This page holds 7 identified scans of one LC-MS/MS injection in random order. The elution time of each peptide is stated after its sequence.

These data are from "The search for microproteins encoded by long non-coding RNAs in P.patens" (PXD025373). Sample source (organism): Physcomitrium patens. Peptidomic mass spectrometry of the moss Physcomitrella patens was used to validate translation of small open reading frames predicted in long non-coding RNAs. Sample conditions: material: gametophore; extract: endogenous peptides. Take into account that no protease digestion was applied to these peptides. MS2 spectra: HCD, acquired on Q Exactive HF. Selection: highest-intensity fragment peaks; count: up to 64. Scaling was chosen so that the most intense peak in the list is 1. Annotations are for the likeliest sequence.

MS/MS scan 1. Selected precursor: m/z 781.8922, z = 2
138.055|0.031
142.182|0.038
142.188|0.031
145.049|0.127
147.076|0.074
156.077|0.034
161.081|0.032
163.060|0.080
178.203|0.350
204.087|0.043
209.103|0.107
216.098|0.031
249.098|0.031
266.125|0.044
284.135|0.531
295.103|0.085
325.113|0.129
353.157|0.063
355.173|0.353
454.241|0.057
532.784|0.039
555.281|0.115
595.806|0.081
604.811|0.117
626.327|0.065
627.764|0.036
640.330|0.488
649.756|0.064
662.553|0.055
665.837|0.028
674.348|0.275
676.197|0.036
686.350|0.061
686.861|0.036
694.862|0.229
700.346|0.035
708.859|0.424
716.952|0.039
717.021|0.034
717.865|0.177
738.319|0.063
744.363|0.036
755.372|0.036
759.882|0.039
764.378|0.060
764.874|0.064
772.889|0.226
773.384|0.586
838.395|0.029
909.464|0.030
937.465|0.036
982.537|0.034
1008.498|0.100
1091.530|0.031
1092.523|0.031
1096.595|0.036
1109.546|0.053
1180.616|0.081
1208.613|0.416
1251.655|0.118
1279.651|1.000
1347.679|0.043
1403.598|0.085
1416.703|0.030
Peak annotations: 147.076 [y1]; 209.103 [internal-AH]; 216.098 [b2]; 266.125 [y2-H2O]; 284.135 [y2]; 353.157 [b3]; 355.173 [y3]; 454.241 [y4]; 595.806 [b11-H2O 2+]; 604.811 [b11 2+]; 626.327 [y6]; 640.330 [b12 2+]; 665.837 [y12-NH3 2+]; 674.348 [y12 2+]; 700.346 [b13-NH3 2+]; 708.859 [b13 2+]; 772.889 [p-H2O 2+]; 773.384 [p-NH3 2+]; 838.395 [b7]; 909.464 [a8]; 937.465 [b8]; 982.537 [y9]; 1008.498 [b9]; 1091.530 [b10-H2O]; 1092.523 [b10-NH3]; 1096.595 [y10]; 1109.546 [b10]; 1180.616 [a11]; 1208.613 [b11]; 1251.655 [a12]; 1279.651 [b12]; 1347.679 [y12]; 1416.703 [b13]
Likeliest peptide: SQHNNTRVATVAHQ (98%)
tR = 10.8 min

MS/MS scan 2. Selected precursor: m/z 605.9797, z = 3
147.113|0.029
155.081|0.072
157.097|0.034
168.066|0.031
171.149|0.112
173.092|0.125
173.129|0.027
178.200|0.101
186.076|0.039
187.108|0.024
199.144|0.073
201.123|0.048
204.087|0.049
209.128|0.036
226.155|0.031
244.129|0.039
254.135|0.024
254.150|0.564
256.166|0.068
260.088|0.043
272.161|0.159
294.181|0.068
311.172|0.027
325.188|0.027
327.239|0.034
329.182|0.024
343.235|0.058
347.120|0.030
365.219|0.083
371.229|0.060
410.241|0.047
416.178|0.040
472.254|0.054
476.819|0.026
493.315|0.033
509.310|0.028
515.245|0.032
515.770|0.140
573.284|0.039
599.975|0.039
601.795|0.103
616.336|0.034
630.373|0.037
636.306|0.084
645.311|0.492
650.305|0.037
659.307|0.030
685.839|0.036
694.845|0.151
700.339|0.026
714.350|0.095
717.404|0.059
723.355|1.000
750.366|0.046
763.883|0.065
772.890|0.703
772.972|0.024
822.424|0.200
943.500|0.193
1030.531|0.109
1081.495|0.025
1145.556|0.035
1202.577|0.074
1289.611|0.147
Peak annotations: 147.113 [y1]; 155.081 [b2-H2O]; 157.097 [internal-VG]; 171.149 [internal-VV-CO]; 173.092 [b2]; 173.129 [internal-TV-CO]; 187.108 [internal-VS]; 199.144 [internal-VV]; 201.123 [internal-TV]; 244.129 [internal-GVS]; 254.150 [b3-H2O]; 256.166 [internal-VVG]; 260.088 [internal-SGD]; 272.161 [b3]; 294.181 [y2]; 343.235 [a4]; 347.120 [internal-SGDS]; 365.219 [y3]; 371.229 [b4]; 410.241 [b5-H2O]; 472.254 [y8 2+]; 493.315 [y4]; 509.310 [b6-H2O]; 515.770 [y9 2+]; 573.284 [y10 2+]; 599.975 [p-H2O 3+]; 601.795 [y11 2+]; 630.373 [y5]; 636.306 [y12-H2O 2+]; 645.311 [y12 2+]; 685.839 [y13-H2O 2+]; 694.845 [y13 2+]; 714.350 [y14-H2O 2+]; 717.404 [y6]; 723.355 [y14 2+]; 763.883 [y15-H2O 2+]; 772.890 [y15 2+]; 822.424 [y16 2+]; 943.500 [y8]; 1030.531 [y9]; 1145.556 [y10]; 1202.577 [y11]; 1289.611 [y12]
Likeliest peptide: ATVVGVSGDSPESHKAFK (99%)
tR = 19.9 min

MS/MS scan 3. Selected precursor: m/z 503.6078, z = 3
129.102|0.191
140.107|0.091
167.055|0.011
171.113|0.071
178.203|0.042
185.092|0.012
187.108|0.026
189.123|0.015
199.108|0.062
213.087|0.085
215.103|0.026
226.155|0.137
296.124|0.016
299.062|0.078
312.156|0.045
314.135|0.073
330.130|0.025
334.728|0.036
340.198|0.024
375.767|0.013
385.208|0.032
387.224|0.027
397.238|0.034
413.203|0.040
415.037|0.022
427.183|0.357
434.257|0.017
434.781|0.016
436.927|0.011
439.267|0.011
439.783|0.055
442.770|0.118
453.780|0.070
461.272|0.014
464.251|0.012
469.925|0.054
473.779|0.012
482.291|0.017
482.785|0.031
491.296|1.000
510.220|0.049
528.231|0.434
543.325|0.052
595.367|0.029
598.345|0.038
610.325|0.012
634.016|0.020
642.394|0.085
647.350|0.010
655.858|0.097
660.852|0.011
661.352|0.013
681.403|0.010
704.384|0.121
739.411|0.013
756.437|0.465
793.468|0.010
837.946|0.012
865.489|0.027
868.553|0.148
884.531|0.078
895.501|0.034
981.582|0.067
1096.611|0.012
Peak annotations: 171.113 [a2]; 185.092 [internal-PD-CO]; 187.108 [internal-DV-CO]; 189.123 [y2]; 199.108 [b2]; 213.087 [internal-PD]; 215.103 [internal-DV]; 226.155 [internal-PK]; 296.124 [b3-H2O]; 312.156 [internal-PDV]; 314.135 [b3]; 330.130 [internal-DVD]; 340.198 [internal-PKN]; 385.208 [a4]; 387.224 [y4]; 413.203 [b4]; 427.183 [internal-PDVD]; 434.257 [y8-NH3 2+]; 439.267 [internal-PKNV]; 442.770 [y8 2+]; 469.925 [y13 3+]; 482.291 [y9-H2O 2+]; 482.785 [y9-NH3 2+]; 491.296 [y9 2+]; 510.220 [b5-H2O]; 528.231 [b5]; 543.325 [y5]; 595.367 [internal-PKNVR]; 598.345 [y11 2+]; 610.325 [b11 2+]; 642.394 [y6]; 647.350 [y12-NH3 2+]; 655.858 [y12 2+]; 660.852 [b12 2+]; 661.352 [b12 2+ M+1]; 704.384 [y13 2+]; 739.411 [y7-NH3]; 756.437 [y7]; 884.531 [y8]; 981.582 [y9]; 1096.611 [y10]
Likeliest peptide: TPDVDPKNVRPTLG (99%)
tR = 31.1 min

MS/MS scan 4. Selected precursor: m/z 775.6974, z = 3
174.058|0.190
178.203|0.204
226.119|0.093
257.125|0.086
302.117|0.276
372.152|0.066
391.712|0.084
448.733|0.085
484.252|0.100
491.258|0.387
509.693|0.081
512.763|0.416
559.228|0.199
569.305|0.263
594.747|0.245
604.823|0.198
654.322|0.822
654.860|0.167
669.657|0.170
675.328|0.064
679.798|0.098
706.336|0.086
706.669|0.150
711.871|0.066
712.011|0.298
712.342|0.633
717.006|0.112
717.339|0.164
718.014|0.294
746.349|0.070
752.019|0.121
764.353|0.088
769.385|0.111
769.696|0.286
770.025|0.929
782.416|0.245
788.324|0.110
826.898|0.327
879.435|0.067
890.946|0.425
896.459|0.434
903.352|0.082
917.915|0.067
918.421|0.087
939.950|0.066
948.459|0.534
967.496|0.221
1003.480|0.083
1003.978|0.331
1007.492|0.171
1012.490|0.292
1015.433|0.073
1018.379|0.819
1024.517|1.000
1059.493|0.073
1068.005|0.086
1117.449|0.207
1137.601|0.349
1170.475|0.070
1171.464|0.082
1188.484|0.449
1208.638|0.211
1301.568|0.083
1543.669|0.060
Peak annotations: 174.058 [b1]; 257.125 [internal-QQ]; 302.117 [b2]; 372.152 [internal-QQD]; 391.712 [y7 2+]; 448.733 [y8 2+]; 484.252 [y9 2+]; 491.258 [y5]; 509.693 [b8 2+]; 512.763 [y10 2+]; 559.228 [b9 2+]; 569.305 [y11 2+]; 594.747 [b10 2+]; 604.823 [y12 2+]; 654.322 [y6]; 675.328 [y19 3+]; 679.798 [b12 2+]; 711.871 [y14 2+]; 718.014 [y20 3+]; 769.385 [y15 2+]; 769.696 [p-H2O 3+]; 770.025 [p-NH3 3+]; 782.416 [y7]; 788.324 [b6]; 826.898 [y16 2+]; 879.435 [y8-NH3]; 890.946 [y17 2+]; 896.459 [y8]; 903.352 [b7]; 917.915 [b16 2+]; 918.421 [b16 2+ M+1]; 939.950 [y18-NH3 2+]; 948.459 [y18 2+]; 967.496 [y9]; 1003.480 [y19-H2O 2+]; 1003.978 [y19-NH3 2+]; 1007.492 [y10-NH3]; 1012.490 [y19 2+]; 1018.379 [b8]; 1024.517 [y10]; 1068.005 [y20-NH3 2+]; 1117.449 [b9]; 1137.601 [y11]; 1170.475 [b10-H2O]; 1171.464 [b10-NH3]; 1188.484 [b10]; 1208.638 [y12]; 1301.568 [b11]; 1543.669 [b14]
Likeliest peptide: [Acetyl]-MQQDKDDDVALGANKYGTRSA (99%)
tR = 31.5 min

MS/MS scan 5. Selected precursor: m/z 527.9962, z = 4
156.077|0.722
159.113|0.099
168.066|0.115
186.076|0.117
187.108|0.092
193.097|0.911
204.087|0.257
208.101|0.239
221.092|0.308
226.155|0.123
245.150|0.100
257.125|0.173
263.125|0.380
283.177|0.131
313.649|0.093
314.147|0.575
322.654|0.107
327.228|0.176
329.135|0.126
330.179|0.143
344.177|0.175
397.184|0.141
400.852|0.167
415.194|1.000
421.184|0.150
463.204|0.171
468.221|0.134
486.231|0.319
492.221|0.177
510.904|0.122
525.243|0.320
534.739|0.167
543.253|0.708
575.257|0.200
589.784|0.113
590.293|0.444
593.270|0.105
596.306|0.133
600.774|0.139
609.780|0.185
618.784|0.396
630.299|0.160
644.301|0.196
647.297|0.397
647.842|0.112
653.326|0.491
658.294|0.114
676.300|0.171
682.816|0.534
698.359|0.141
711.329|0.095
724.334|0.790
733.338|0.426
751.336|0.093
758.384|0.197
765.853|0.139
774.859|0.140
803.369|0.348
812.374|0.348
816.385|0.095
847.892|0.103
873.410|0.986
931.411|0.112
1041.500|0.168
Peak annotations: 156.077 [y1]; 193.097 [a2]; 208.101 [y4 2+]; 221.092 [b2]; 226.155 [internal-PK]; 257.125 [y2]; 263.125 [y6-H2O 2+]; 283.177 [internal-GPK]; 313.649 [y7-H2O 2+]; 314.147 [y3]; 322.654 [y7 2+]; 344.177 [b7 2+]; 397.184 [y4-H2O]; 415.194 [y4]; 421.184 [internal-DPAH]; 468.221 [y5-H2O]; 486.231 [y5]; 492.221 [internal-PAHDA]; 525.243 [y6-H2O]; 534.739 [y11 2+]; 543.253 [y6]; 589.784 [b12 2+]; 590.293 [b6]; 593.270 [internal-PAHDAT]; 596.306 [internal-PKSPAD]; 609.780 [y13-H2O 2+]; 618.784 [y13 2+]; 630.299 [y20 3+]; 644.301 [y7]; 647.297 [b13 2+]; 676.300 [y14 2+]; 682.816 [b14 2+]; 724.334 [b15-H2O 2+]; 733.338 [b15 2+]; 751.336 [y16-H2O 2+]; 758.384 [b8]; 774.859 [b16-H2O 2+]; 803.369 [b17-H2O 2+]; 812.374 [b17 2+]; 816.385 [y9]; 847.892 [b18 2+]; 873.410 [b9]; 931.411 [y10]; 1041.500 [b11]
Likeliest peptide: GYGPKSPADPAHDATTGATGTH (99%)
tR = 15.7 min

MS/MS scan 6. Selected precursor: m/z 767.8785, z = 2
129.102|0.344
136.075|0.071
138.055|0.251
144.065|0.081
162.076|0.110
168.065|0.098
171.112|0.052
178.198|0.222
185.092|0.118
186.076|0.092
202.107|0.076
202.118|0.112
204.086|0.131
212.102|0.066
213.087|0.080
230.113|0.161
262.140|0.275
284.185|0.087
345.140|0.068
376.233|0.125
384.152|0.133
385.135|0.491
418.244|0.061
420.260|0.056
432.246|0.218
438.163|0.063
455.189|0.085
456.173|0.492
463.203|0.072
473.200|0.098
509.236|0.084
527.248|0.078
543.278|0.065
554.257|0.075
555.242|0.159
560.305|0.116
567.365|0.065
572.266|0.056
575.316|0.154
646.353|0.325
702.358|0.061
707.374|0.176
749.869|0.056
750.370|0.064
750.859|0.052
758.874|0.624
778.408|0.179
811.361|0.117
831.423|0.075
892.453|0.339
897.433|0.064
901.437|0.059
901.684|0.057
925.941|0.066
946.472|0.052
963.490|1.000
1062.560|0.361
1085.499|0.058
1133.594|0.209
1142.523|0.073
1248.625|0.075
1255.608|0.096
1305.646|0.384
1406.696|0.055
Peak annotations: 171.112 [internal-AV]; 202.118 [a2]; 212.102 [b2-H2O]; 213.087 [b2-NH3]; 230.113 [b2]; 262.140 [y2]; 345.140 [internal-TGDA]; 384.152 [b4-H2O]; 385.135 [b4-NH3]; 432.246 [y4]; 455.189 [b5-H2O]; 456.173 [b5-NH3]; 473.200 [b5]; 543.278 [y5-NH3]; 554.257 [b6-H2O]; 555.242 [b6-NH3]; 560.305 [y5]; 572.266 [b6]; 707.374 [y6]; 758.874 [p-H2O 2+]; 778.408 [y7]; 811.361 [b9-NH3]; 892.453 [y8]; 946.472 [y9-NH3]; 963.490 [y9]; 1062.560 [y10]; 1085.499 [b11-H2O]; 1133.594 [y11]; 1142.523 [b12-H2O]; 1248.625 [y12]; 1255.608 [b13-H2O]; 1305.646 [y13]; 1406.696 [y14]
Likeliest peptide: QTGDAVANAFQGLKD (99%)
tR = 48.7 min

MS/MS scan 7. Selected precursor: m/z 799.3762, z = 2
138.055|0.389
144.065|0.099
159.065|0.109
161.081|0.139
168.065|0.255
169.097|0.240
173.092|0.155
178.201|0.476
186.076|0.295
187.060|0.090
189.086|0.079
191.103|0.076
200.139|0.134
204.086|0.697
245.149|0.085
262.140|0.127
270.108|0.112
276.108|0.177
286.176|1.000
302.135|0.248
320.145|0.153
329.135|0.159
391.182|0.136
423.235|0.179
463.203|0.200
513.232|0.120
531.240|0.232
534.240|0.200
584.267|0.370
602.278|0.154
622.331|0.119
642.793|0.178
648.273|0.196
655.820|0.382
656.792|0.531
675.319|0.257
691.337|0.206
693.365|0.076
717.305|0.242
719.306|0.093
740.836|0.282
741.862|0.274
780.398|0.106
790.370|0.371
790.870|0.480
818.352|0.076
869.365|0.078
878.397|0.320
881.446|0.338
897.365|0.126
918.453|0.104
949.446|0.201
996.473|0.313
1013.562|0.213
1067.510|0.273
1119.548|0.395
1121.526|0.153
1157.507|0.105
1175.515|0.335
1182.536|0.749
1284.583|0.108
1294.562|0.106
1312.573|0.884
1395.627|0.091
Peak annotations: 169.097 [internal-PA]; 173.092 [internal-TA]; 189.086 [a2]; 200.139 [internal-AK]; 270.108 [b3-H2O]; 286.176 [y3]; 423.235 [y4]; 513.232 [b5-H2O]; 531.240 [b5]; 584.267 [b6-H2O]; 602.278 [b6]; 622.331 [y7]; 648.273 [b14-NH3 2+]; 655.820 [y14 2+]; 656.792 [b14 2+]; 691.337 [y15 2+]; 693.365 [y8]; 717.305 [b7]; 740.836 [b16 2+]; 741.862 [y16 2+]; 780.398 [y9]; 790.370 [p-H2O 2+]; 790.870 [p-NH3 2+]; 818.352 [b8]; 881.446 [y10]; 996.473 [y11]; 1067.510 [y12]; 1157.507 [b13-H2O]; 1175.515 [b13]; 1182.536 [y13]; 1284.583 [a14]; 1294.562 [b14-H2O]; 1312.573 [b14]
Likeliest peptide: DTAKDADTSAGAAHPAV (99%)
tR = 14.8 min